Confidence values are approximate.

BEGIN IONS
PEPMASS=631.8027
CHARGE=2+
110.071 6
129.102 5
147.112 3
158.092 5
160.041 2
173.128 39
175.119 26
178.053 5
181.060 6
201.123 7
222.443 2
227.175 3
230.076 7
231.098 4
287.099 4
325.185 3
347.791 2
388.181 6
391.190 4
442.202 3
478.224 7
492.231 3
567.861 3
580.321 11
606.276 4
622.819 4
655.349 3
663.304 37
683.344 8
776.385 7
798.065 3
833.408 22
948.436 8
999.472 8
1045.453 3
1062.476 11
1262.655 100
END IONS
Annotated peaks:
175.119: y1 +R
391.190: y3 +SE
478.224: y4 +S
606.276: y5 +Q
663.304: y6 +G
776.385: y7 +L
833.408: y8 +G
948.436: y9 +D
1062.476: y10 +N
201.123: b2 +SL
158.092: y1-NH3
1045.453: y10-NH3
173.128: a2
230.076: internal ND
287.099: internal NDG
Sequences that fit:
1) SLNDGLGQSSER: 0.99
Modified residues: none
Elemental formula: C49H83N17O22
Mass error: +0.8 ppm
Bonds covered: 9 of 11
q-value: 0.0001
Neutral mass: 1261.591 Da

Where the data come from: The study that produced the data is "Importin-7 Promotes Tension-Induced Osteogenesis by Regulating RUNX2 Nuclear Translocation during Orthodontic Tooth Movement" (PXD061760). organism=Rattus norvegicus. Enzyme used for proteolysis: trypsin. Which instrument? Q Exactive. These are deconvoluted peaks, so an ion of higher charge, the precursor included, can appear at its 1+ m/z.